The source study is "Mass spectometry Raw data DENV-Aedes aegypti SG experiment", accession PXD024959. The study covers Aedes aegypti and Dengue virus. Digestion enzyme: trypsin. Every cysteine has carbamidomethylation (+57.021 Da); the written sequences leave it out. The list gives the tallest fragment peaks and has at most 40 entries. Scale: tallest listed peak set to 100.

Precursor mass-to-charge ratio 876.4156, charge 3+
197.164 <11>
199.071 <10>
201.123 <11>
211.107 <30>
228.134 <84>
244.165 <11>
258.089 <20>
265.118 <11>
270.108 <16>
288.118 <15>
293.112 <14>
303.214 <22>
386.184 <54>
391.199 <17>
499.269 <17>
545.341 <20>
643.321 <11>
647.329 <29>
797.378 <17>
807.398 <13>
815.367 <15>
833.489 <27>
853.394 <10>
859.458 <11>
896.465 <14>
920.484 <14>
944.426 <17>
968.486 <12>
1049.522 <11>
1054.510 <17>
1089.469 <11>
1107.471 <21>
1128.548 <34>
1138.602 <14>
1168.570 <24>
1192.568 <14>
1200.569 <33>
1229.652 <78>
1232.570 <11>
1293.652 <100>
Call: VQYEGDGSPCKIPFEIM[Oxidation]DLEKR
Reliability: 90%
PTMs: oxidation on M17 | Formula: C114H179N29O38S2 | Calculated monoisotopic mass: 2626.2407 Da | Precursor error: -6.0 ppm | Explained intensity: 69%
Marked peaks: 211.107 b2-17 | 228.134 b2 | 258.089 int PC | 265.118 int YE-28 | 293.112 int YE | 303.214 y2 | 386.184 int PCK | 391.199 b3 | 499.269 int PCKI | 545.341 y4 | 647.329 y10^2 | 807.398 y6 | 896.465 y14^2 | 920.484 y7 | 968.486 y16^2 | 1049.522 y8 | 1054.510 y18^2 | 1168.570 y20-64^2 | 1200.569 y20^2 | 1229.652 y10-64 | 1293.652 y10